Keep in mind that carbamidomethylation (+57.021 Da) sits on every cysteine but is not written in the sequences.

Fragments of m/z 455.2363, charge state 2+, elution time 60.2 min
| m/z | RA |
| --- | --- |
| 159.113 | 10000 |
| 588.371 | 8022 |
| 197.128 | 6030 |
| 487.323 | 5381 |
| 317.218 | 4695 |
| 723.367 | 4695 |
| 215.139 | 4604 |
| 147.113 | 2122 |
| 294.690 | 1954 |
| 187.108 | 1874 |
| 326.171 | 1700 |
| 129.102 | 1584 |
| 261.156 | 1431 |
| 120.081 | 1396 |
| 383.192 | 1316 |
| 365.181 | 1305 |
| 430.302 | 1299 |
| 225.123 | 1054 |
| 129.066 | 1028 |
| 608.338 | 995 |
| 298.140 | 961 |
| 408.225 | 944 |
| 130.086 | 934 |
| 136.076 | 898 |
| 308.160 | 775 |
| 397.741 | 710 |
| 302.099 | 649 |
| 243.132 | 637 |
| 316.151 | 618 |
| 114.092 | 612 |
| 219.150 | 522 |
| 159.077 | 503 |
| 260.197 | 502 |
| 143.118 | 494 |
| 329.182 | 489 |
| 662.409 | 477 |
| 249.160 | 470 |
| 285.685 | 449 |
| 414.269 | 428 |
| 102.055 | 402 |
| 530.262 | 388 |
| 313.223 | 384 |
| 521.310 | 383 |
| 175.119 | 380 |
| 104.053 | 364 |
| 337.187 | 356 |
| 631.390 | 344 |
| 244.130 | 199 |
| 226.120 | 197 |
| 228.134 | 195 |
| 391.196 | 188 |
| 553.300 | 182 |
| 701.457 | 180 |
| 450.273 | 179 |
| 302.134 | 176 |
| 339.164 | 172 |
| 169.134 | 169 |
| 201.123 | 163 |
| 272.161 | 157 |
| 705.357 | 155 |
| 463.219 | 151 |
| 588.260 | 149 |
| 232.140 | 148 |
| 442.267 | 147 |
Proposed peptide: SVDSLFNK
Assignment confidence: 0.99
Formula: C40H64N10O14
Calculated mass: 908.4603 Da
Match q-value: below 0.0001
Protein: Ribose-phosphate pyrophosphokinase (prs, A0A3Q8C8F5)
Residues: 310-317
Taxon: Liquorilactobacillus hordei
Order taken from the database: S1-V2
What each peak is:
mz,ion
120.081,imm F
129.102,y1-18
130.086,y1-17
147.113,y1
159.113,a2
187.108,b2
244.130,y2-17
261.156,y2
298.140,DSL-18 internal
302.134,b3
316.151,DSL internal
391.196,y3-17
408.225,y3
463.219,DSLF internal
521.310,y4
608.338,y5
705.357,y6-18
723.367,y6

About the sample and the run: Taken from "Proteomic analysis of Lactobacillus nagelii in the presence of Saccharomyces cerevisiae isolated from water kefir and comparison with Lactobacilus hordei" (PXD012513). The sample: organism: Liquorilactobacillus hordei; strain: TMW 1.1822; material: whole culture cells; treatment: none (single culture); time: 10 hour; medium: water kefir medium. Protein cleavage by trypsin. Instrument: Q Exactive HF; fragmentation: HCD.